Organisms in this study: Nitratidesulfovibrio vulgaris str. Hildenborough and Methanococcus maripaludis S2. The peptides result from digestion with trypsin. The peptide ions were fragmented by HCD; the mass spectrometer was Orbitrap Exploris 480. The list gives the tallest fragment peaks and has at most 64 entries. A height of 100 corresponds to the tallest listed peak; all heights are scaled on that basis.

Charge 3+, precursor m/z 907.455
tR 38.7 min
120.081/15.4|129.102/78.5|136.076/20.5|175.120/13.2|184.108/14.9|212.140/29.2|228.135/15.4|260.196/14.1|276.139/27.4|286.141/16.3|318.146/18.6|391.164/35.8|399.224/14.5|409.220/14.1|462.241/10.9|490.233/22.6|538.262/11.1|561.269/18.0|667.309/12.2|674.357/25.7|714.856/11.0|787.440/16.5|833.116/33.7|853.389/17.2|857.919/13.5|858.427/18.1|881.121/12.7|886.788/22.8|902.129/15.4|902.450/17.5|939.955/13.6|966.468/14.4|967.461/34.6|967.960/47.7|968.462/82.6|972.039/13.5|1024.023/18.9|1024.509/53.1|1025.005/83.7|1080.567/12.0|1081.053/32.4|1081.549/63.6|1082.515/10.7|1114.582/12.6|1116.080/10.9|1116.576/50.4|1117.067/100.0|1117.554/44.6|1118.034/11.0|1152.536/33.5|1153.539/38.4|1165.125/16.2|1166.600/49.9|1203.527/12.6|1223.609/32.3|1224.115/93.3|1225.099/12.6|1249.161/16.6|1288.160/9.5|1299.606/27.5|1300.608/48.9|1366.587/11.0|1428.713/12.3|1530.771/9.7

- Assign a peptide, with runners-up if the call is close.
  {"M[Oxidation]KDVAIIGYGQTKFGELWEESFR": 0.99}

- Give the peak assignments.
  {"120.081": "imm F", "136.076": "imm Y", "175.120": "y1", "212.140": "b2-64", "276.139": "b2", "286.141": "internal DVA", "391.164": "b3", "399.224": "internal DVAI", "409.220": "y3", "462.241": "a4", "490.233": "b4", "538.262": "y4", "561.269": "b5", "667.309": "y5", "674.357": "b6", "787.440": "b7", "853.389": "y6", "966.468": "y7", "967.461": "y16^2", "967.960": "y16^2 13C", "968.462": "y16^2 13C2", "1116.080": "y19^2", "1152.536": "y9", "1153.539": "y9 13C", "1299.606": "y10"}

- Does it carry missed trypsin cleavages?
  2 found, after K2 and K13.